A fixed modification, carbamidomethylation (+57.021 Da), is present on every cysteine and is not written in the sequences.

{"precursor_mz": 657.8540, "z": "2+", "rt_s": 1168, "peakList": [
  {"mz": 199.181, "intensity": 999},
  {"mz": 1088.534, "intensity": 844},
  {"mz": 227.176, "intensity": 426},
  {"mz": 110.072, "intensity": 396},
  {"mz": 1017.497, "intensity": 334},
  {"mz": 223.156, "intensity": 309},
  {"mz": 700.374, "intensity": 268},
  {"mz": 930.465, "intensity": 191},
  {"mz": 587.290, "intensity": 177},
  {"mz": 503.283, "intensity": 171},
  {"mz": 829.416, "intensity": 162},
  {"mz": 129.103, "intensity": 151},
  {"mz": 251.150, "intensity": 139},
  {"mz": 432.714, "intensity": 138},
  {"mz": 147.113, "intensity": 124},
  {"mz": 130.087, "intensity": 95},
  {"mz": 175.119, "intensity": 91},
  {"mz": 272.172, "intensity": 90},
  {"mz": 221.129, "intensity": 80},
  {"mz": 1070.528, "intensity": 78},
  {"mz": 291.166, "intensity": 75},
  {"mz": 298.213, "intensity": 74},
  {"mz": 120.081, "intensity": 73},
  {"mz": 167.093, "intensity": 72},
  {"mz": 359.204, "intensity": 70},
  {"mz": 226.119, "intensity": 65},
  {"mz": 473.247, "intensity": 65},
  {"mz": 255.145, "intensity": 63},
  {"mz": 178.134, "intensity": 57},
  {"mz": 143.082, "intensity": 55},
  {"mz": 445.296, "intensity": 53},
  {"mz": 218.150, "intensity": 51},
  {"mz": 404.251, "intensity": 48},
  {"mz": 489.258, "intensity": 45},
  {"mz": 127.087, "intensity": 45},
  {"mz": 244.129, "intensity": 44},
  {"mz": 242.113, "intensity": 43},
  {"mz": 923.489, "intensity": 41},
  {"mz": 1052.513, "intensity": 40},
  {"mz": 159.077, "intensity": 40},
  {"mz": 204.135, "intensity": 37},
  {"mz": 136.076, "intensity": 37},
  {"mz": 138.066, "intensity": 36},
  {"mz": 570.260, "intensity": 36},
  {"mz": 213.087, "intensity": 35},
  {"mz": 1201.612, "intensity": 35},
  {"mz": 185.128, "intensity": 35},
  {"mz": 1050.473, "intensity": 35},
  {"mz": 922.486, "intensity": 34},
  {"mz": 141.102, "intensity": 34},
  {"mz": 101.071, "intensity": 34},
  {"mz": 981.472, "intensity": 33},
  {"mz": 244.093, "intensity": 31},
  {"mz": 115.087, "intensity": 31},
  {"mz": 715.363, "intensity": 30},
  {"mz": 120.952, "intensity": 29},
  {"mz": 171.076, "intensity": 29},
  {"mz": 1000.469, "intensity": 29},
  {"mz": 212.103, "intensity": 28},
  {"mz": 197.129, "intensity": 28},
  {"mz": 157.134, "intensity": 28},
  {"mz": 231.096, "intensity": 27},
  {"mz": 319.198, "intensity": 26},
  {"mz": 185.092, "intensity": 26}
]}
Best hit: LIASTELNNSPR (almost certain)
Elemental formula: C55H95N17O20; Theoretical neutral mass: 1313.6939 Da; Precursor mass error: -0.4 ppm; Matched intensity: 59%; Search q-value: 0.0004; Measured neutral mass: 1313.693 Da; Residues whose order the peaks leave open: none
Fragment assignments:
157.134 internal-IA-CO
159.077 internal-AS
175.119 y1
185.092 internal-SP
185.128 internal-IA
199.181 a2
213.087 internal-TE-H2O
227.176 b2
231.096 internal-TE
255.145 y2-NH3
272.172 y2
298.213 b3
359.204 y3
473.247 y4
570.260 y5-NH3
587.290 y5
700.374 y6
829.416 y7
930.465 y8
1000.469 y9-NH3
1017.497 y9
1070.528 y10-H2O
1088.534 y10
1201.612 y11

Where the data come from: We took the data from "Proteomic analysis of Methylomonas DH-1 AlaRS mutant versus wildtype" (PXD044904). Taxonomy: Methylomonas sp. The sample: strain: DH-1; material: cells; medium: nitrate mineral salts medium with 20% methane. Cleaved with trypsin. Fragmentation: HCD; instrument: Q Exactive Plus.